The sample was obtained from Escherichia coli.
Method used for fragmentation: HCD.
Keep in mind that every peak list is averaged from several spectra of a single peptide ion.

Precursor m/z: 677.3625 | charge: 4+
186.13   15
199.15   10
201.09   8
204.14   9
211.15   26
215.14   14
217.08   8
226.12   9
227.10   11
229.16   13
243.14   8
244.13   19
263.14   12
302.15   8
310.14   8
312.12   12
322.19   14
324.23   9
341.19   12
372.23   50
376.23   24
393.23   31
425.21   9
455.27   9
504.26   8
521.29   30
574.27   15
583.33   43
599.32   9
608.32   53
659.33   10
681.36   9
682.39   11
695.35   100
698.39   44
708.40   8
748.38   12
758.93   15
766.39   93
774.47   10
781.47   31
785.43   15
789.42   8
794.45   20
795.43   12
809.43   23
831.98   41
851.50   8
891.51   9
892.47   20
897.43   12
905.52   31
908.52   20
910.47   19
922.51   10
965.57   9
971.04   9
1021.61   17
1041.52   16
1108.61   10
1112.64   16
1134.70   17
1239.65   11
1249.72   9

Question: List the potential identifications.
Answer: GKLGENVPLLIDKAVDFMASSQAFR
Assignment confidence: confident

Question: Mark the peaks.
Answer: y2 at 322.19, y3 at 393.23, y4 at 521.29, y5 at 608.32, y6 at 695.35, y7 at 766.39, y8 at 897.43, b2 at 186.13, b6 at 599.32, b7 at 698.39, b9 at 908.52, b10 at 1021.61, b11 at 1134.70, b12 at 1249.72, b15(2+) at 774.47, b16(2+) at 831.98, b17(2+) at 905.52, b18(2+) at 971.04, y4-NH3 at 504.26, y7-H2O at 748.38, b7-NH3 at 681.36, b7-NH3(2+) at 341.19, PL internal at 211.15, DK internal at 244.13, PLL internal at 324.23

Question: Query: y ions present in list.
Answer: y2, y3, y4, y5, y6, y7 and y8.

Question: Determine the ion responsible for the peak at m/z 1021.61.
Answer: For m/z 1021.61, the assignment is b10: the first 10 residues (GKLGENVPLL), charge 1+.